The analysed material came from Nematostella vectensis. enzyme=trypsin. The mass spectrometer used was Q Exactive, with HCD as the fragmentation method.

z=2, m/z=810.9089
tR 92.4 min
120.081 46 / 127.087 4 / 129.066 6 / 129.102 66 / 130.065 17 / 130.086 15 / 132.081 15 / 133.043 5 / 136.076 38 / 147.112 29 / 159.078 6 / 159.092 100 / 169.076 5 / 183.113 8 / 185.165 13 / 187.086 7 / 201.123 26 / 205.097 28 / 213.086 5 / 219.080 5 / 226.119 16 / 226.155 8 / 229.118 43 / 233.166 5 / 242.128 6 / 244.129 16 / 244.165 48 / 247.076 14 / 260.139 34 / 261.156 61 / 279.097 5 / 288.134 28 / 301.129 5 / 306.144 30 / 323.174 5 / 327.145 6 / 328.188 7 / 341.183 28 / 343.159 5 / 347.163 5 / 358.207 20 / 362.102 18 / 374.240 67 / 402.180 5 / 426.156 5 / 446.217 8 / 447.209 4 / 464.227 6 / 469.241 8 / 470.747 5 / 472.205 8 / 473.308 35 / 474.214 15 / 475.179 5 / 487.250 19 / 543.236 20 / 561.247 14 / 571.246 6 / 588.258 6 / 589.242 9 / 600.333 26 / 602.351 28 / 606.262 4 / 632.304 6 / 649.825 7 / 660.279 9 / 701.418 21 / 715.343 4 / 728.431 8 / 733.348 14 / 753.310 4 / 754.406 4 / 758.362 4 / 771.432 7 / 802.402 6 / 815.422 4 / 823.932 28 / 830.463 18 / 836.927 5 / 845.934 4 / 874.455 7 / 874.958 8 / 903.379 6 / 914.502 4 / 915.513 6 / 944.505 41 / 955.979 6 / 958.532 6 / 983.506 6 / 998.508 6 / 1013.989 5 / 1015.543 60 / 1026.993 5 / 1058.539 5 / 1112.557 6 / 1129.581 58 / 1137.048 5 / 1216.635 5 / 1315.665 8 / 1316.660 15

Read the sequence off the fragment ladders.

With a charge of 2+, the precursor at m/z 810.9089 amounts to 1619.803 Da as a neutral molecule.

y ions, from the C-terminus, starting at water plus a proton (19.018):
y1 147.112: +128.094 = K
y2 261.156: +114.044 = N
y3 374.240: +113.084 = L/I
y4 473.308: +99.068 = V
y5 602.351: +129.043 = E
y6 701.418: +99.067 = V
y7 830.463: +129.045 = E
y8 944.505: +114.042 = N
y9 1015.543: +71.038 = A
y10 1129.581: +114.038 = N
y11 1315.665: +186.084 = W
Final y -> MH+: 305.15 = a gap, left open

We read the b series from the N-terminus, starting from a proton (1.007):
b2 205.097: +204.090 = a gap consistent with F + G
b3 306.144: +101.047 = T
b5 606.262: +300.118 = a gap consistent with H + Y, or N + W

Result: [204.090 Da]TWNANEVEVLNK, incomplete where a mass is shown. Read L as L or I.

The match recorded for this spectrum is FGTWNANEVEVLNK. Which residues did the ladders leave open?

The gap of 204.090 is FG, calculated 204.090.
Whole peptide: calculated 1619.794 Da, measured 1619.803.

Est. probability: 90%
Peak annotations: W immonium 159.092; y3 374.240; y1-18 129.102; y2 261.156; y9 1015.543; y10 1129.581; F immonium 120.081; internal-EV 229.118; y8 944.505; y4 473.308; b3 306.144; y1 147.112; b3-18 288.134; y5 602.351; b2 205.097; internal-EV-28 201.123; y6 701.418; y7 830.463; y2-17 244.129; y1-17 130.086; b4-18 474.214; b6-17 660.279; b5-17 589.242; internal-NEVE 472.205; y11 1315.665; b2-18 187.086; internal-VEV 328.188; y11-17^2+ 649.825; y10-17 1112.557; internal-GT 159.078; b5-18 588.258; y9-17 998.508; internal-WN 301.129; internal-TWN 402.180; internal-NEV 343.159; b5 606.262